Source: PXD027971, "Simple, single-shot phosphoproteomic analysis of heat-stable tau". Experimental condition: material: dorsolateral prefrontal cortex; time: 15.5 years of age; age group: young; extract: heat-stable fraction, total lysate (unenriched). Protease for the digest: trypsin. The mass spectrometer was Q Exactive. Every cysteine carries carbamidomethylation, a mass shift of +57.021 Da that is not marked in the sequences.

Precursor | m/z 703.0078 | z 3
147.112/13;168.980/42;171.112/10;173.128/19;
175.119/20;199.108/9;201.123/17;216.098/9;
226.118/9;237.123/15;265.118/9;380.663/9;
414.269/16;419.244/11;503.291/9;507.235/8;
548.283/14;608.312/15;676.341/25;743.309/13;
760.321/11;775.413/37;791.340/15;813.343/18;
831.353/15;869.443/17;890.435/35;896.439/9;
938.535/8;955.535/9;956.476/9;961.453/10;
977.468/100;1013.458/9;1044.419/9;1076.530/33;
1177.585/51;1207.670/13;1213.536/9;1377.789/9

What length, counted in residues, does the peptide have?
21 residues.

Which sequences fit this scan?
QSGGSSQAGAVTVSDVQELMR, 99%

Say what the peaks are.
171.112 -> internal AV, 173.128 -> internal VT-CO, 175.119 -> y1, 201.123 -> internal VT, 216.098 -> b2, 419.244 -> y3, 548.283 -> y4, 676.341 -> y5, 760.321 -> b9, 775.413 -> y6, 813.343 -> b10-H2O, 831.353 -> b10, 890.435 -> y7, 977.468 -> y8, 1013.458 -> b12-H2O, 1076.530 -> y9, 1177.585 -> y10

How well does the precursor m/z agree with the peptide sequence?
Computed m/z 703.0077, giving +0.2 ppm error.

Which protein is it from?
26S proteasome non-ATPase regulatory subunit 9 (PSMD9, G7N617, Macaca mulatta), residues 8 to 28.

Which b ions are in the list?
b2, b9 and b10.